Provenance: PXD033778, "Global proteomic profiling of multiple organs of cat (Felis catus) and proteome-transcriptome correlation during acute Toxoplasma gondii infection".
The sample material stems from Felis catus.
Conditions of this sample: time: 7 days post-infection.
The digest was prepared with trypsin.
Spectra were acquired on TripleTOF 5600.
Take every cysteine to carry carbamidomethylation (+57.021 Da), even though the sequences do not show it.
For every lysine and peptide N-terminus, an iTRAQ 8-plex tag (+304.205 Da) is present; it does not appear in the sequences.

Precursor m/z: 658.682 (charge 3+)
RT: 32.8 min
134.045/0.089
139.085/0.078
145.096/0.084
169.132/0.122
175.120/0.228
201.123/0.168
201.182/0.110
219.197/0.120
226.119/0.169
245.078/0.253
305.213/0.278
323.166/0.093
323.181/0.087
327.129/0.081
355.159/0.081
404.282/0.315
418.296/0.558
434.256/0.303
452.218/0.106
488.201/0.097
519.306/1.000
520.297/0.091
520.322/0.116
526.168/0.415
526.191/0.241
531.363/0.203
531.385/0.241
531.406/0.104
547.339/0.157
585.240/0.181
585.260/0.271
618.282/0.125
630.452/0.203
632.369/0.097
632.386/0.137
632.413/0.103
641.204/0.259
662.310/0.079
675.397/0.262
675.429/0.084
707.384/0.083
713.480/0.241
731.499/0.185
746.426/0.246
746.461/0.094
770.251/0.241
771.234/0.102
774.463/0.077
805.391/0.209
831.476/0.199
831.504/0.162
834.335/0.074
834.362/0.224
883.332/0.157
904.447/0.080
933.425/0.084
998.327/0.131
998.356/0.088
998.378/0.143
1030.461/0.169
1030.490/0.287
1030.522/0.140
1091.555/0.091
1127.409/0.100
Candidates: {"ELQVGIPVTDEEGQR": "very strong"}
Mods: only the fixed ones
Calculated mass: 1973.0372 Da
Explained intensity: 20%
Backbone bonds with an ion: 10 of 14
Protein: Sidoreflexin (SFXN3, A0ABI7WZG2)
Protein's organism: Felis catus
Neutral mass: 1973.024 Da
Stretches of unproven order: T9-D10, E11-Q14
Peak assignments:
134.045/0.089 = ?
139.085/0.078 = ?
145.096/0.084 = ?
169.132/0.122 = ?
175.120/0.228 = y1
201.123/0.168 = ?
201.182/0.110 = ?
219.197/0.120 = ?
226.119/0.169 = ?
245.078/0.253 = ?
305.213/0.278 = whole tag
323.166/0.093 = ?
323.181/0.087 = ?
327.129/0.081 = ?
355.159/0.081 = ?
404.282/0.315 = ?
418.296/0.558 = ?
434.256/0.303 = b1
452.218/0.106 = ?
488.201/0.097 = ?
519.306/1.000 = ?
520.297/0.091 = ?
520.322/0.116 = ?
526.168/0.415 = ?
526.191/0.241 = ?
531.363/0.203 = ?
531.385/0.241 = ?
531.406/0.104 = ?
547.339/0.157 = b2
585.240/0.181 = ?
585.260/0.271 = ?
618.282/0.125 = y5
630.452/0.203 = ?
632.369/0.097 = ?
632.386/0.137 = ?
632.413/0.103 = ?
641.204/0.259 = ?
662.310/0.079 = ?
675.397/0.262 = b3
675.429/0.084 = ?
707.384/0.083 = ?
713.480/0.241 = ?
731.499/0.185 = ?
746.426/0.246 = ?
746.461/0.094 = ?
770.251/0.241 = ?
771.234/0.102 = ?
774.463/0.077 = b4
805.391/0.209 = ?
831.476/0.199 = b5
831.504/0.162 = ?
834.335/0.074 = ?
834.362/0.224 = y7
883.332/0.157 = ?
904.447/0.080 = ?
933.425/0.084 = y8
998.327/0.131 = ?
998.356/0.088 = ?
998.378/0.143 = ?
1030.461/0.169 = ?
1030.490/0.287 = y9
1030.522/0.140 = ?
1091.555/0.091 = ?
1127.409/0.100 = ?